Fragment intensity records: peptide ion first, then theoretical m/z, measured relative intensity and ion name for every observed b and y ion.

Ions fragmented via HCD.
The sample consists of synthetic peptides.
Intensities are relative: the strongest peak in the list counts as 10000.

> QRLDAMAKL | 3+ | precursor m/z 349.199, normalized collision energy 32
132.102	3384 <y1+>
260.197	6768 <y2+>
267.159	671 <y5++>
285.167	1931 <b2+>
331.234	5361 <y3+>
398.251	1039 <b3+>
462.274	1512 <y4+>
513.278	10000 <b4+>
584.315	3411 <b5+>
786.393	558 <b7+>

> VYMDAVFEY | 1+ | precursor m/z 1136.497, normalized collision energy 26
263.139	1099 <b2+>
311.124	531 <y2+>
394.180	415 <b3+>
458.192	1244 <y3+>
509.206	1906 <b4+>
557.261	438 <y4+>
580.244	10000 <b5+>
628.298	109 <y5+>
679.312	6763 <b6+>
826.380	2294 <b7+>
874.365	324 <y7+>
955.423	2192 <b8+>
1037.428	105 <y8+>

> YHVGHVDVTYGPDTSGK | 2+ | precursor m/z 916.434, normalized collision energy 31
147.113	501 <y1+>
204.134	1562 <y2+>
291.166	2198 <y3+>
301.130	10000 <b2+>
392.214	3247 <y4+>
400.198	4504 <b3+>
457.219	961 <b4+>
586.280	895 <b10++>
594.278	1674 <b5+>
604.294	2537 <y6+>
661.315	5679 <y7+>
688.328	604 <y13++>
693.347	1655 <b6+>
766.373	1274 <y15++>
808.374	1619 <b7+>
824.378	2620 <y8+>
834.902	1842 <y16++>
907.442	2656 <b8+>
925.426	2729 <y9+>
1008.490	667 <b9+>
1024.495	1826 <y10+>
1139.521	2959 <y11+>
1171.553	1151 <b10+>
1228.575	1018 <b11+>
1238.590	2251 <y12+>
1375.649	1429 <y13+>
1432.670	3762 <y14+>
1440.654	1108 <b13+>
1531.739	2188 <y15+>

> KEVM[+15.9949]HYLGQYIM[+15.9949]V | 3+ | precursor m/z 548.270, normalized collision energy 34
118.086	1873 <y1+>
258.145	211 <b2+>
265.122	3633 <y2+>
321.157	412 <b5++>
357.213	127 <b3+>
378.206	263 <y3+>
402.689	688 <b6++>
459.231	1013 <b7++>
487.742	909 <b8++>
504.249	202 <b4+>
551.771	10000 <b9++>
633.303	6616 <b10++>
641.308	1039 <b5+>
689.845	757 <b11++>
763.363	222 <b12++>
804.371	365 <b6+>
917.455	468 <b7+>
974.476	534 <b8+>
1102.535	1154 <b9+>
1265.598	322 <b10+>